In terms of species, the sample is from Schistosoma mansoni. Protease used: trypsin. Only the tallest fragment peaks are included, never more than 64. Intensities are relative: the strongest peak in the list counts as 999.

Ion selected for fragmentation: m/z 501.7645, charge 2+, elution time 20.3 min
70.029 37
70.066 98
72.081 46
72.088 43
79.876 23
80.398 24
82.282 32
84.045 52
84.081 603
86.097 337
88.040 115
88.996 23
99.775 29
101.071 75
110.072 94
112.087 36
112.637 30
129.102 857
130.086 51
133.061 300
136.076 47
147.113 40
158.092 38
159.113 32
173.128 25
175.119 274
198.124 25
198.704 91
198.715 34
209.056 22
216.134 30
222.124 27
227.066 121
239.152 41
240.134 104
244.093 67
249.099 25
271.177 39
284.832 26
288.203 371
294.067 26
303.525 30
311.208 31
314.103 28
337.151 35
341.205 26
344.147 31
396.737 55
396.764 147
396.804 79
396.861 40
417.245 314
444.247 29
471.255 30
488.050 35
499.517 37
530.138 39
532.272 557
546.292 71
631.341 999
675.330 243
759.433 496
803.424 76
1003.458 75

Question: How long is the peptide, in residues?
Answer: The peptide is 8 residues long.

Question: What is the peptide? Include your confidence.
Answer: DQKVDEIR - firm

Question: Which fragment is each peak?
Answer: Imm-V 72.081 | Imm-E-H2O 84.045 | Imm-K-NH3 84.081 | Imm-L/I 86.097 | a1 88.040 | Imm-Q 101.071 | Imm-R-NH3 112.087 | y1-NH3 158.092 | y1 175.119 | b2-NH3 227.066 | b2 244.093 | y2-NH3 271.177 | y2 288.203 | int(VDE) 344.147 | y3 417.245 | y7++ 444.247 | b4 471.255 | y4 532.272 | y5 631.341 | y6 759.433

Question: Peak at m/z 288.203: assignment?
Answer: m/z 288.203 corresponds to y2, i.e. the last 2 residues (IR), charge 1+.

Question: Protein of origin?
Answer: Basigin (G4VD39), residues 359 to 366.

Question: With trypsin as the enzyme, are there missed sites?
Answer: Yes, 1; the enzyme did not cut after K3.